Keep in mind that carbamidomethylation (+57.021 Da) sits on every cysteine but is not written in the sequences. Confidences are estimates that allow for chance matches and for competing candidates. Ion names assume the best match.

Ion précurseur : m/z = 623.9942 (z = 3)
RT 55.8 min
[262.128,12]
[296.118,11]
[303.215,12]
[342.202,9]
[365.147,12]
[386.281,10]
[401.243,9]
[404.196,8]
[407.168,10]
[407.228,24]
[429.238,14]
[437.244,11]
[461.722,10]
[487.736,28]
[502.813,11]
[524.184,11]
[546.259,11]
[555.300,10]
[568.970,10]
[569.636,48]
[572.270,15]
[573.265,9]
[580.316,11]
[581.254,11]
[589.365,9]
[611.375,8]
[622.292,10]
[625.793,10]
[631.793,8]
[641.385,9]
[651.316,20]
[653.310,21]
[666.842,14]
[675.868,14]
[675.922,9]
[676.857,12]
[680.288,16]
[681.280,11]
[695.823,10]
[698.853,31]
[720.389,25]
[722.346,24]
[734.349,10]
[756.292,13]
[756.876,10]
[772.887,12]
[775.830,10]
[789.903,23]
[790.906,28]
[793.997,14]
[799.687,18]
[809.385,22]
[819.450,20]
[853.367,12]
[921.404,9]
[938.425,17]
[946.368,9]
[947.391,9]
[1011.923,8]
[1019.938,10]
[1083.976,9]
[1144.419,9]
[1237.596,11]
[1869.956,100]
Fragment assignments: 1869.956: parent; 569.636: y15+++; 720.389: b6; 722.346: y6; 789.903: y14++; 809.385: y7; 651.316: y5; 819.450: b7; 938.425: y8; 666.842: y12-H2O++; 1237.596: y11; 921.404: y8-NH3
Putative peptide: YKEVLSVLESATDKCK
Reliability: 99%
PTMs: only the fixed ones
Calculated monoisotopic mass: 1868.9554 Da
Intensity explained: 34%
Order not fixed by the main ion series: E3-L5, T12-K16

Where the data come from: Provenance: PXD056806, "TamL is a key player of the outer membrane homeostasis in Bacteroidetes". Biological source: Flavobacterium johnsoniae. Sample conditions: medium: CYE medium. Digestion of the proteins employed trypsin. The experiment used timsTOF Pro as its mass spectrometer.